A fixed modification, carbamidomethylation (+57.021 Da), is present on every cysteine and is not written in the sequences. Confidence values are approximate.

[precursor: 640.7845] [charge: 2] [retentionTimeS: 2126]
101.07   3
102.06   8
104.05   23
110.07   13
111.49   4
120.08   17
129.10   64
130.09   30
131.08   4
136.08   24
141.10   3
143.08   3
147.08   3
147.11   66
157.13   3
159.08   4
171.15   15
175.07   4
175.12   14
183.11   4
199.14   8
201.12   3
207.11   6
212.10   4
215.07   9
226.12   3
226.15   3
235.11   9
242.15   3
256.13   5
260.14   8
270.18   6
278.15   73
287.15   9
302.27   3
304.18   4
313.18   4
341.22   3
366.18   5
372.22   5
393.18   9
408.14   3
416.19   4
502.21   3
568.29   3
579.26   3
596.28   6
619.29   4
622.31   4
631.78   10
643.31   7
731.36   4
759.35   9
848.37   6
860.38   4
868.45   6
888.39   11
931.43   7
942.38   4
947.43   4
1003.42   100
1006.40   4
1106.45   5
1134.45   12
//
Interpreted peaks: 147.11 is y1 +K | 278.15 is y2 +M | 393.18 is y3 +D | 304.18 is b2 +FR | 596.28 is b4 +EY | 759.35 is b5 +Y | 888.39 is b6 +E | 1003.42 is b7 +D | 502.21 is b7^2 | 1134.45 is b8 +M | 129.10 is y1-H2O | 130.09 is y1-NH3 | 260.14 is y2-H2O | 287.15 is b2-NH3 | 416.19 is b3-NH3 | 579.26 is b4-NH3 | 568.29 is a4 | 631.78 is prec-H2O^2 | 408.14 is int YED | 102.06 is imm(E) | 104.05 is imm(M) | 120.08 is imm(F) | 136.08 is imm(Y)
Match: FREYYEDMK
Reliability: 99%
Modified residues: none
Error: +0.1 ppm
Explained intensity: 70%
Protein: Ribosomal protein L35, isoform CRA_b (Esi_0026_0025, D8LJI2)
Protein positions: 69-77
Taxon: Ectocarpus siliculosus
Measured neutral mass: 1279.554 Da
Stretches of unproven order: F1-R2, E3-Y4

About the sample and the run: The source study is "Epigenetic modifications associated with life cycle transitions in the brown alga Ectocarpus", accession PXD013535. The material is from Ectocarpus siliculosus. Sample conditions: strain: Ec32; material: histones from isolated nuclei; extract: acid-extracted histones, SDS-PAGE gel band, protease digest. Proteins were proteolysed with trypsin. Mass spectrometer: Q Exactive HF-X. Fragmentation method: HCD.